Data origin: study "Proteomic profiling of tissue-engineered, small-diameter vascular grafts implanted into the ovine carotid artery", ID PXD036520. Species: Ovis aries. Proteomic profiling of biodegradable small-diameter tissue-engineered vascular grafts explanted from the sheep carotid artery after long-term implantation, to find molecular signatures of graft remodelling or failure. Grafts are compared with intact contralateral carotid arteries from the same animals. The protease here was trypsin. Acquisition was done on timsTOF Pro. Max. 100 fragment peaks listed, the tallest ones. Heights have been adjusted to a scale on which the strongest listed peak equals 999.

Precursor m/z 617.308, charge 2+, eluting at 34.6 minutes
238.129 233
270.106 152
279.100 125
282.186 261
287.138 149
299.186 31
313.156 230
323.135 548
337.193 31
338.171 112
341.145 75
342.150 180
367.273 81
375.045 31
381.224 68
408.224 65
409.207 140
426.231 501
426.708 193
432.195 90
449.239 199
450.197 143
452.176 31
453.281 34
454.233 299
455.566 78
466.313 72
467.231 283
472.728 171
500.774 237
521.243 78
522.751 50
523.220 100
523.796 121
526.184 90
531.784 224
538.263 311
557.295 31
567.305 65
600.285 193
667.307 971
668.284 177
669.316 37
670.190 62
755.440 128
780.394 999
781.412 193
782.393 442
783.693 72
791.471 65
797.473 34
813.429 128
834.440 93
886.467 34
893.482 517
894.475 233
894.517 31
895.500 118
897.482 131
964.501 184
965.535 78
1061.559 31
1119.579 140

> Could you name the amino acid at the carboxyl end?
R, that is, arginine.

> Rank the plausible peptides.
N[+0.9840]GPALLEAYER - probable

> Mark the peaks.
780.394,y6
667.307,y5
323.135,b4-18
893.482,y7
538.263,y4
454.233,b5
467.231,y3
964.501,y8
270.106,b3
287.138,y2-17
450.197,y3-17
521.243,y4-17
341.145,b4
567.305,b6
1061.559,y9

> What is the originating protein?
Drebrin-like protein (JEQ12_008135, A0A835ZPK4), residues 8 to 18; it is shared, with other genes numbering 1.

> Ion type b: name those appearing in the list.
b3, b4, b5 and b6.

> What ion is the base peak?
You are looking at y6 at m/z 780.394, which corresponds to the last 6 residues (LEAYER), charge 1+.

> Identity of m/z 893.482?
The peak at m/z 893.482 belongs to y7, i.e. the last 7 residues (LLEAYER), charge 1+.